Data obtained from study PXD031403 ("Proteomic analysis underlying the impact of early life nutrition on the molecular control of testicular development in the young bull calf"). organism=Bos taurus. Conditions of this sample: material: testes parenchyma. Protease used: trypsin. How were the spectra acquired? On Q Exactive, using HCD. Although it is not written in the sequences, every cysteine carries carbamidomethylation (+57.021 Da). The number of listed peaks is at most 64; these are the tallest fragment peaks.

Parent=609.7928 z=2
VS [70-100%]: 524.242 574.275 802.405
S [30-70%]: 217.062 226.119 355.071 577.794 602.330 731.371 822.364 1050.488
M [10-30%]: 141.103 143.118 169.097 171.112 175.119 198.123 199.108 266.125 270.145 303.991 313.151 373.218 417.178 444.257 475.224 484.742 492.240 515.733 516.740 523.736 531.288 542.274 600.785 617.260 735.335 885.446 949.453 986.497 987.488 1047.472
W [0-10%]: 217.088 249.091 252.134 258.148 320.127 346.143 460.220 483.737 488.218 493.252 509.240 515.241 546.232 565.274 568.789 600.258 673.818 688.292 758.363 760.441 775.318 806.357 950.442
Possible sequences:
  APTM[Oxidation]AEASAPTR (prob. 0.99)
Precursor error: +0.0 ppm
Intensity explained: 56%
Backbone bonds with an ion: 10 of 11
Measured neutral mass: 1217.571 Da
Residues the ladder does not order: P10-T11
Identified fragments:
141.10 → a2
169.10 → b2
171.11 → int. PT-CO
175.12 → y1
199.11 → int. PT
249.09 → int. TM[Oxidation]
252.13 → b3-H2O
270.15 → b3
320.13 → int. TM[Oxidation]A
346.14 → int. PTM[Oxidation]
373.22 → y3
417.18 → b4
444.26 → y4
460.22 → a5
475.22 → y9++
488.22 → b5
516.74 → y10-H2O++
531.29 → y5
542.27 → y11-CH4SO++
565.27 → y11-H2O++
574.28 → y11++
577.79 → p-CH4SO++
600.79 → p-H2O++
602.33 → y6
617.26 → b6
688.29 → b7
731.37 → y7
802.41 → y8
885.45 → y9-CH4SO
986.50 → y10-CH4SO
1050.49 → y10